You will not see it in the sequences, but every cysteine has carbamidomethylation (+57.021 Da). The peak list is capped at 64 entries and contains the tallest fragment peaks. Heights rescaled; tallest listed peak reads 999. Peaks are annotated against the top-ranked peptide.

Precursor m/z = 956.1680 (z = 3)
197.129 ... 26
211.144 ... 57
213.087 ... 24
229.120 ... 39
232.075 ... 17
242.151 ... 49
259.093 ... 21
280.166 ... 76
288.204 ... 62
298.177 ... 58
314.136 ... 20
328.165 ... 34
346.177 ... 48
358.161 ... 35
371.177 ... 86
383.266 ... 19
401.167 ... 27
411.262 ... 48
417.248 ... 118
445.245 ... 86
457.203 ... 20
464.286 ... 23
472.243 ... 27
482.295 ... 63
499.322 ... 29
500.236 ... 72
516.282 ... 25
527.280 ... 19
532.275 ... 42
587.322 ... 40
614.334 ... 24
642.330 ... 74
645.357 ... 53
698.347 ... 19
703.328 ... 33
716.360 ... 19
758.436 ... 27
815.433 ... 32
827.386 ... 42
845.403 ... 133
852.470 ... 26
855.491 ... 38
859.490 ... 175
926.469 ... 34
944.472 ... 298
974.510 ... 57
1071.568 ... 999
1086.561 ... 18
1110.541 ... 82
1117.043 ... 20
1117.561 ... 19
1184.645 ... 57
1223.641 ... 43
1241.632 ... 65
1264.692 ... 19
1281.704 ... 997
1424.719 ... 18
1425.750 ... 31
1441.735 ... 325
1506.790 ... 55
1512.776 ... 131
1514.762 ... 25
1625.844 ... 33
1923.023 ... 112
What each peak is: y9 = 1071.568 | y11 = 1281.704 | y12 = 1441.735 | b9 = 944.472 | y7 = 859.490 | b8 = 845.403 | y13 = 1512.776 | y3 = 417.248 | y17 = 1923.023 | int. PTFV = 445.245 | int. CPL = 371.177 | b11-H2O = 1110.541 | int. PSL-H2O = 280.166 | int. PSLLAC = 642.330 | b5 = 500.236 | b12 = 1241.632 | int. PSLLA = 482.295 | y2 = 288.204 | int. PSL = 298.177 | y10 = 1184.645 | y8 = 974.510 | int. PL = 211.144 | y5 = 645.357 | b3 = 242.151 | int. PTF = 346.177 | int. PSLL = 411.262 | b12-H2O = 1223.641 | y4 = 532.275 | b8-H2O = 827.386 | int. VE = 229.120 | int. VEE = 358.161 | int. PTF-H2O = 328.165 | b9-H2O = 926.469 | y14 = 1625.844 | b14 = 1425.750 | y6 = 758.436 | a5 = 472.243 | int. VP = 197.129 | int. PD = 213.087 | int. EE = 259.093 | int. PDT = 314.136 | y11-NH3 = 1264.692 | y9-H2O²⁺ = 527.280 | y12-NH3 = 1424.719 | int. AC = 232.075
First choice: AAVEEPTFVPSLLACPLPDTLIDELR
Confidence in the match: 99%
Close rivals: none
Elemental formula: C129H208N30O41S | Mass error: -0.4 ppm | Explained intensity: 91% | Bond coverage: 17 of 25 | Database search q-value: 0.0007 | Protein match: KOW domain-containing protein (BJF96_g310, A0A366P4A3) | Protein's organism: Verticillium dahliae | Measured neutral mass: 2865.482 Da | Order not fixed by the main ion series: A1-V3, P6-F8, P10-L12, L25-R26

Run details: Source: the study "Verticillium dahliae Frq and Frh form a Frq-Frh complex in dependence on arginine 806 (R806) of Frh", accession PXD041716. The sample is from Verticillium dahliae JR2. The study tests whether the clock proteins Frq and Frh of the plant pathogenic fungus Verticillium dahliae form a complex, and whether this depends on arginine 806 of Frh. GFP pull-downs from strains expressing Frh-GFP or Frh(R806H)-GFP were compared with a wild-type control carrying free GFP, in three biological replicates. Sample conditions: strain: JR2; material: mycelium; medium: simulated xylem medium; time: 2 days; extract: GFP pull-down eluate. enzyme=trypsin. The measurements were made on Q Exactive HF. Multiply charged fragments may be listed at their singly charged m/z, since the data were charge-deconvoluted.